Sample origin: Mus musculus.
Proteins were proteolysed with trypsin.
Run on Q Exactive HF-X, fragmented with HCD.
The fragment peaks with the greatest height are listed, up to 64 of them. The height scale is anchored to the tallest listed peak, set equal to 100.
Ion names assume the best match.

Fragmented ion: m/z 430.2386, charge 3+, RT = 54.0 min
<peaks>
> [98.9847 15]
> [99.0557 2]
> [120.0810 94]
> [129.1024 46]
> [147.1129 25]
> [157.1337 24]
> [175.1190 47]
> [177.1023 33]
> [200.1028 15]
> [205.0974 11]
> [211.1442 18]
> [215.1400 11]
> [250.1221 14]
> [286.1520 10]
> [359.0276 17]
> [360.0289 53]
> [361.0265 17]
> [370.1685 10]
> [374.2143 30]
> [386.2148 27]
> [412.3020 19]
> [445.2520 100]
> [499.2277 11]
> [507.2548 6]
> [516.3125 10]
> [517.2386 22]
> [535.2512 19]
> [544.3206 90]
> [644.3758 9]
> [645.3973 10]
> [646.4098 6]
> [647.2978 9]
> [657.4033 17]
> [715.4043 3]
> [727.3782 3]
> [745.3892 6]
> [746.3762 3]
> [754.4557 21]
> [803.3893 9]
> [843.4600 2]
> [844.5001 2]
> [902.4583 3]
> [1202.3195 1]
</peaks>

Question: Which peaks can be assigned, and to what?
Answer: 445.2520 is y4+; 120.0810 is imm(F); 544.3206 is y5+; 175.1190 is y1+; 177.1023 is int(GF-CO); 374.2143 is y3+; 517.2386 is b6-H2O+; 754.4557 is y7+; 535.2512 is b6+; 211.1442 is int(PL); 657.4033 is y6+; 200.1028 is int(AQ); 205.0974 is int(GF); 370.1685 is b5-H2O+; 286.1520 is y2-NH3+; 507.2548 is a6+; 745.3892 is b8+; 727.3782 is b8-H2O+

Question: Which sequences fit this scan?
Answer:
  TSAAGFPLVAAQR 0.99

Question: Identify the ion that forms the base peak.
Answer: m/z 445.2520 = y4+; the last 4 residues (AAQR), charge 1+.

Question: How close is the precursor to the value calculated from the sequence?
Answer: Expected m/z 430.2385; deviation +0.3 ppm.

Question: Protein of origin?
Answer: Zinc finger CCCH-type antiviral protein 1 (Zc3hav1, Q3UPF5), residues 349 to 361.

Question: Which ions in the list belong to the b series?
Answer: b6 and b8.